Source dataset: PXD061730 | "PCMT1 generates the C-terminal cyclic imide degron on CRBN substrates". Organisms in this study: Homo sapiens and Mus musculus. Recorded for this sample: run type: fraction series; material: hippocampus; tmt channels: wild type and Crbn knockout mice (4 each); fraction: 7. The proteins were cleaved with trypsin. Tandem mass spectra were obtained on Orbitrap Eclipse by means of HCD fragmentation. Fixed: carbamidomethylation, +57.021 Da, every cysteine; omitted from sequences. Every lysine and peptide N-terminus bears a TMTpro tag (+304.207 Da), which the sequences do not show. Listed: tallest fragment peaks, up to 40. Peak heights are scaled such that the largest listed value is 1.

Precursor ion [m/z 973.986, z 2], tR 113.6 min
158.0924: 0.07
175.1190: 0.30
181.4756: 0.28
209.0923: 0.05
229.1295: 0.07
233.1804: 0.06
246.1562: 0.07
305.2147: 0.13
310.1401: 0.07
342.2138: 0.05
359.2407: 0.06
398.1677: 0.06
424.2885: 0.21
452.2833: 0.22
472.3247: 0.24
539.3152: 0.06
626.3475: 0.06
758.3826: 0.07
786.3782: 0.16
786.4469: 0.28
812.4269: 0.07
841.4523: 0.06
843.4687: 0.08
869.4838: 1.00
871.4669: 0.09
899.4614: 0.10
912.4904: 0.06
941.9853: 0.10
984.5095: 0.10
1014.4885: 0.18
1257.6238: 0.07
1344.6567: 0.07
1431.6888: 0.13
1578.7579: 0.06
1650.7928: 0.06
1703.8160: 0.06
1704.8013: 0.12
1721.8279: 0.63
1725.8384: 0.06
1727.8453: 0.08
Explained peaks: y1-NH3 158.0924, y1 175.1190, y2-NH3 229.1295, y2 246.1562, tag ion 305.2147, y3-NH3 342.2138, y3 359.2407, a1 424.2885, b1 452.2833, y4 472.3247, b2 539.3152, b3 626.3475, a4 758.3826, b4 786.3782, y7 786.4469, y8-CH4SO 869.4838, a5 871.4669, b5 899.4614, p-CH4SO++ 941.9853, y9-CH4SO 984.5095, b6 1014.4885, y11-CH4SO 1257.6238, y12-CH4SO 1344.6567, y13-CH4SO 1431.6888
Top candidate: FSSCIDM[+15.9949]GQELLAR 0.99
Elemental formula: C76[13C]7H136N20[15N]2O27S2 | Calculated mass: 1945.9562 Da | Bond coverage: 11 of 13 | From protein: Spectrin beta chain (Sptbn2, Q68FG2) | Residues: 1963-1976 | Measured neutral mass: 1945.957 Da | Order not fixed by the main ion series: G8-E10